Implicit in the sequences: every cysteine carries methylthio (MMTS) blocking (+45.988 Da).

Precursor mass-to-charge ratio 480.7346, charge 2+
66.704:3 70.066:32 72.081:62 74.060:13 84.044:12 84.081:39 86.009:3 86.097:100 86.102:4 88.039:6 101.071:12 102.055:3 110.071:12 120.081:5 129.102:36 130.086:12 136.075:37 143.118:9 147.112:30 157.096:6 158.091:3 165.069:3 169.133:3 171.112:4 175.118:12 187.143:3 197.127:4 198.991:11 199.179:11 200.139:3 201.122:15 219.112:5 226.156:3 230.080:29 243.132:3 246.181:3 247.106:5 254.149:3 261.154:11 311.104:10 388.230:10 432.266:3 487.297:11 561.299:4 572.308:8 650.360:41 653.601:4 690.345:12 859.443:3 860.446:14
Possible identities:
#1 YM[Oxidation]YVGGVR (0.98)
Modifications: oxidation on M2; Elemental formula: C43H65N11O12S; Matched intensity: 28%; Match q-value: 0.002; Protein's organism: Saccharomyces cerevisiae
Assigned peaks: 72.081: V immonium; 136.075: Y immonium; 158.091: y(1)-NH3; 175.118: y(1); 247.106: b(2)-CH4SO; 311.104: b(2); 388.230: y(4); 487.297: y(5); 650.360: y(6)

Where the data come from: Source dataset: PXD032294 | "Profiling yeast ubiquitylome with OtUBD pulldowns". The sample was taken from Saccharomyces cerevisiae. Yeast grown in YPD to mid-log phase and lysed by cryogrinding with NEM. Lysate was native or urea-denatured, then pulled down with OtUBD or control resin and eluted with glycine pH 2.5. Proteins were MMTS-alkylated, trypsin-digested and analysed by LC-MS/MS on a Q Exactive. Digestion: trypsin. For these measurements the instrument was Q Exactive.